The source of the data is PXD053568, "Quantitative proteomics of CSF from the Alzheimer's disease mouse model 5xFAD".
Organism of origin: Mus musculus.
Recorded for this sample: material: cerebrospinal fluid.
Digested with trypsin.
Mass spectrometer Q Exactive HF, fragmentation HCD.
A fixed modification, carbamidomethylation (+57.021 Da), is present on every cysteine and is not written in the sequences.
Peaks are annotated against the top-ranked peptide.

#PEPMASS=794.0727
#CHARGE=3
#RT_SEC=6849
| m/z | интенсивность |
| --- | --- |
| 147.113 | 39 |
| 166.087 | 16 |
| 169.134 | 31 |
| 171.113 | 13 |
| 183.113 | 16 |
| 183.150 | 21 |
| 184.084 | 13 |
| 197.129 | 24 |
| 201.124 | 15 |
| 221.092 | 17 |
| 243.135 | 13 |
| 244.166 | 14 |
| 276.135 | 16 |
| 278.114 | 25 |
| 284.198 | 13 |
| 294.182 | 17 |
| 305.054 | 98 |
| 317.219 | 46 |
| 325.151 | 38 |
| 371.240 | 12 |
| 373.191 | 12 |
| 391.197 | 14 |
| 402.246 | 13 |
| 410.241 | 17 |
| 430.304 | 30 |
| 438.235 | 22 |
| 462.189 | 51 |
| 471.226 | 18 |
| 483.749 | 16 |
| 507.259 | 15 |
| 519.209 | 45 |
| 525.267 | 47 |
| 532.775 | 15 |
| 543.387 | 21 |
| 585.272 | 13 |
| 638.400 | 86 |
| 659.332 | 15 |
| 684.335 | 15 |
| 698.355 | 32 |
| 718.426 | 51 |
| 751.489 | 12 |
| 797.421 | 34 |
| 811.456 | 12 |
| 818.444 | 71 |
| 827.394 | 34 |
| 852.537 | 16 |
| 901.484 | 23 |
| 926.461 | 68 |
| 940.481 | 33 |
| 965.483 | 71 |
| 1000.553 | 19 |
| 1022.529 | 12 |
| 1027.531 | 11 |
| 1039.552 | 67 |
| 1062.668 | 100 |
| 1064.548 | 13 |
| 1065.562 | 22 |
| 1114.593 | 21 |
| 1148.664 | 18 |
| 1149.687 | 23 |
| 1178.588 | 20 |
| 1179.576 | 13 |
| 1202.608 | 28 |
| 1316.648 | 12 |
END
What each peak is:
- 147.113: y1
- 169.134: a2
- 197.129: b2
- 284.198: internal-LLG
- 294.182: b3
- 317.219: y3
- 391.197: internal-LYN
- 430.304: y4
- 471.226: internal-PPFE
- 532.775: y9(2+)
- 543.387: y5
- 684.335: b6
- 698.355: internal-PPFENI
- 797.421: b7
- 818.444: y7
- 901.484: y8-CH4SO
- 926.461: b8
- 965.483: y8
- 1000.553: y9-CH4SO
- 1022.529: b9-NH3
- 1039.552: b9
- 1064.548: y9
- 1114.593: y10-CH4SO
- 1178.588: y10
- 1202.608: b10
- 1316.648: b11
Top candidate: VPPFENIELYNVM(ox)CDLLGLK (confidence 99%)
Chemical formula: C108H170N24O32S2
Theoretical neutral mass: 2379.1854 Da
Mass error: +4.5 ppm
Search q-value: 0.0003
Source protein: Autotaxin (Enpp2, Q9R1E6)
Protein positions: 500-519
Neutral mass: 2379.196 Da